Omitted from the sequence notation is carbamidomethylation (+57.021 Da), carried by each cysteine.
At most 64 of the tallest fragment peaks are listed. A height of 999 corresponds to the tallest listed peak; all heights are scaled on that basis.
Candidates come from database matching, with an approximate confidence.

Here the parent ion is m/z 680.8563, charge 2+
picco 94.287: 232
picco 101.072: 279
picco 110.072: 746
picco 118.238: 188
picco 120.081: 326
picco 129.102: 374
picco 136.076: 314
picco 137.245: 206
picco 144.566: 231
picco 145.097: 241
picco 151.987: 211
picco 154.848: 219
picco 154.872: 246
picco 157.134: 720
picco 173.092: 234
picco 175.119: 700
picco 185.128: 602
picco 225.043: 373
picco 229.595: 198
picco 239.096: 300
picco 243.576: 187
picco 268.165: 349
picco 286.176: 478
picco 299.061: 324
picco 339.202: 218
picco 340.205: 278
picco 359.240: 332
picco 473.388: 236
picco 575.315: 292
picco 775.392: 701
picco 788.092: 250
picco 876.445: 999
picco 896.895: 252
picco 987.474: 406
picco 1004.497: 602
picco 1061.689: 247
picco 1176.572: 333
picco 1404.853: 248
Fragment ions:
175.12	y_1 +R
359.24	y_3 +AI
575.32	y_5 +TD
775.39	y_7 +AE
876.45	y_8 +T
1004.50	y_9 +Q
185.13	b_2 +AL
286.18	b_3 +T
987.47	y_9-NH3
268.17	b_3-H2O
339.20	b_4-H2O
157.13	a_2
145.10	int(TA-CO)
173.09	int(TA)
101.07	imm. Q
Peptide: ALTAQTAETDAIR
Certainty: 99%
Mods: none | Precursor error: -1.0 ppm | Share of listed intensity explained: 52% | Protein match: EARP complex and GARP complex interacting protein 1 (eipr1, A0A8C4ESV9) | Location: 17-29 | Observed mass: 1359.698 Da | Order not fixed by the main ion series: A1-L2, A7-E8, T9-D10, A11-I12

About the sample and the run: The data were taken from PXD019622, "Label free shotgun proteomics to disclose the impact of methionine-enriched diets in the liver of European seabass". The sample was sourced from Dicentrarchus labrax. Cleaved with trypsin. The mass spectrometer was Q Exactive.